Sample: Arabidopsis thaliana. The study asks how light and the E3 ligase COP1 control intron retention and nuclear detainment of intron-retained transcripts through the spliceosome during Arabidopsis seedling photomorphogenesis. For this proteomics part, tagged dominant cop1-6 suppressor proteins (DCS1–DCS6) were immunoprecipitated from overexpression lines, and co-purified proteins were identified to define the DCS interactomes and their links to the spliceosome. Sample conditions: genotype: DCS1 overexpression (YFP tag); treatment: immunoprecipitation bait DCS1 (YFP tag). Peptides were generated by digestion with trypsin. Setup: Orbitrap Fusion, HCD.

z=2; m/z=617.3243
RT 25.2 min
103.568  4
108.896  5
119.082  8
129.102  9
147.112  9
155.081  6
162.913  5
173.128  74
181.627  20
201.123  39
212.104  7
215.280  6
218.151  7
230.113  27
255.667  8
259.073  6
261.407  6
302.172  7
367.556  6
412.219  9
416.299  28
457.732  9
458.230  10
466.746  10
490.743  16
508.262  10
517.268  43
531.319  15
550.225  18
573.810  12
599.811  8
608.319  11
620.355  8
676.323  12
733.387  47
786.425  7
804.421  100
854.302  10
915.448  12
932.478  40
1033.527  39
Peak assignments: 147.112 [y1 +K]; 416.299 [y3 +LR]; 531.319 [y4 +D]; 733.387 [y6 +SD]; 804.421 [y7 +A]; 932.478 [y8 +Q]; 466.746 [y8(2+)]; 1033.527 [y9 +T]; 517.268 [y9(2+)]; 573.810 [y10(2+) +L]; 201.123 [b2 +SL]; 302.172 [b3 +T]; 129.102 [y1-H2O]; 915.448 [y8-NH3]; 458.230 [y8-NH3(2+)]; 508.262 [y9-H2O(2+)]; 412.219 [b4-H2O]; 173.128 [a2]; 608.319 [p-H2O(2+)]; 212.104 [internal TQ-H2O]; 230.113 [internal TQ]
Likeliest peptide: SLTQASDDLRK 99%
Modified residues: none; Formula: C50H88N16O20; Calculated monoisotopic mass: 1232.6361 Da; Precursor error: -1.6 ppm; Intensity explained: 76%; Bond coverage: 8 of 10; From protein: Protein TRIGALACTOSYLDIACYLGLYCEROL 2, chloroplastic (TGD2, Q9LTR2)